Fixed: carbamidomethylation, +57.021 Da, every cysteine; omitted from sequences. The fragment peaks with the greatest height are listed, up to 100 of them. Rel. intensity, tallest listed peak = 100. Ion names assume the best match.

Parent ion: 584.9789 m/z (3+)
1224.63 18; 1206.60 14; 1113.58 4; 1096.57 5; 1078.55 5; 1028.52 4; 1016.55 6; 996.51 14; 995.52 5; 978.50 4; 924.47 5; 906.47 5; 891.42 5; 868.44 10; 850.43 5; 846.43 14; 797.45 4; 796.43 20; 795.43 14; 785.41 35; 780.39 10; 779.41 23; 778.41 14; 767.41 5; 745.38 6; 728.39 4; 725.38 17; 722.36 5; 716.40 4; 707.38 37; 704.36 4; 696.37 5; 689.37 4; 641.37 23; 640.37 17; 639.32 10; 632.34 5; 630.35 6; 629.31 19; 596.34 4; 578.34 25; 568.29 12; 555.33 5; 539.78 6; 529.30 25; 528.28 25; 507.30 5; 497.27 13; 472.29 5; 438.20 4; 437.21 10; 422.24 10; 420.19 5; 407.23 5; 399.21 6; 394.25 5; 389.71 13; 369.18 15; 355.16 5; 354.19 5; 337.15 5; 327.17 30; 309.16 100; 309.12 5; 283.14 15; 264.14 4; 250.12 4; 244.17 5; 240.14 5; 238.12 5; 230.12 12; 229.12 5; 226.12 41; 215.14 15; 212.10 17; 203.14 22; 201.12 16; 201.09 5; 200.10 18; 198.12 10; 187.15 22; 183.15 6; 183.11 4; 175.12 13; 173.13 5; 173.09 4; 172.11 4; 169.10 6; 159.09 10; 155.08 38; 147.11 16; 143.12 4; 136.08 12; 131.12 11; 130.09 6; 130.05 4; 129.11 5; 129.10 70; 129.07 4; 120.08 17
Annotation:
- 201.12: a2+
- 203.14: y2+
- 212.10: int(GAT-H2O)
- 226.12: int(PGA)
- 229.12: b2+
- 230.12: int(GAT)
- 240.14: int(PAA)
- 283.14: int(QPG)
- 309.16: int(TQP-H2O)
- 327.17: int(TQP)
- 354.19: b7-H2O++
- 369.18: int(PAAE)
- 389.71: b8-H2O++
- 507.30: b5-H2O+
- 529.30: y6+
- 539.78: b11-H2O++
- 578.34: b6-H2O+
- 596.34: b6+
- 707.38: b7-H2O+
- 725.38: b7+
- 778.41: b8-H2O+
- 796.43: b8+
- 906.47: b9-H2O+
- 924.47: b9+
- 978.50: b10-NH3+
- 995.52: b10+
- 1028.52: y11+
- 1078.55: b11-H2O+
- 1096.57: b11+
- 1206.60: b12-H2O+
- 1224.63: b12+
Candidates, best first:
1. EVKPAAEAQATQPGATIA: very strong
Modifications: none; Elemental formula: C75H125N21O27; Calculated mass: 1751.9054 Da; Precursor mass error: +5.4 ppm; Cleavage: one end was not made by the enzyme; Order taken from the database: E1-V2, K3-A6, P13-T16, I17-A18

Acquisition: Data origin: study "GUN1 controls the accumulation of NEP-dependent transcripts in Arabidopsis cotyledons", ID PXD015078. The sample was obtained from Arabidopsis thaliana. Sample details: strain: Col-0; genotype: wild type; material: seedlings (cotyledons); treatment: lincomycin; time: 6 days after sowing; extract: soluble protein fraction. Proteins were proteolysed with trypsin. The peptides were measured on Q Exactive.